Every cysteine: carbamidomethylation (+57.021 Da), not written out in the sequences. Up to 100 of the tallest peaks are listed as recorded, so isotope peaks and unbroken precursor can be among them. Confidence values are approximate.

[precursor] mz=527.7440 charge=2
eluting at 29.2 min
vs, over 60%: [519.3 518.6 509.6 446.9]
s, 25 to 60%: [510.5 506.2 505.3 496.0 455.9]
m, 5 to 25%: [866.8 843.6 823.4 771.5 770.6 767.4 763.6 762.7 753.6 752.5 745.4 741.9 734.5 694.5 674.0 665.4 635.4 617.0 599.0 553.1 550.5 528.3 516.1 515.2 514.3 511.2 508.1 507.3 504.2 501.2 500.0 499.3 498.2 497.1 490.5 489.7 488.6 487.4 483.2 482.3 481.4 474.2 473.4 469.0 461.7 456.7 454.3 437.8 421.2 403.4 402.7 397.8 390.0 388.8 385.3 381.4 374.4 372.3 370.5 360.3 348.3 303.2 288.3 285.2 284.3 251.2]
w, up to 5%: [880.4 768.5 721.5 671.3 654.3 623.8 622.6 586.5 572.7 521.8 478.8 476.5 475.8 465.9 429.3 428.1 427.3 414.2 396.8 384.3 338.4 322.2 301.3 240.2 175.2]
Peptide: GSSASDFDIR
ID confidence: 0.99
Mods: none; Calculated monoisotopic mass: 1053.4727 Da; Matched intensity: 31%; Backbone bonds with an ion: 9 of 9; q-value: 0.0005; Source protein: Anoctamin (ANO6, A0A8C0PIR2); Organism: Canis lupus; Neutral mass: 1053.473 Da
Fragment ions:
  175.2 y1
  285.2 b4-H2O
  288.3 y2
  303.2 b4
  372.3 b5-H2O
  403.4 y3
  446.9 y8-H2O++
  455.9 y8++
  499.3 y9++
  505.3 b6
  518.6 precursor-H2O++
  550.5 y4
  665.4 y5
  734.5 y6-H2O
  752.5 y6
  753.6 y6 iso1
  767.4 b8
  768.5 b8 iso1
  823.4 y7
  880.4 b9

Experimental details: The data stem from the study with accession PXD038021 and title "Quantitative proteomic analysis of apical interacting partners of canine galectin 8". Sample: Canis lupus familiaris. Conditions of this sample: treatment: GST-galectin 8 pull-down; extract: apical biotinylation and two-step affinity purification. The protease used was trypsin. Instrument: LTQ Orbitrap Elite; fragmentation: CID. The fragment scans are low resolution (about ±0.5 m/z).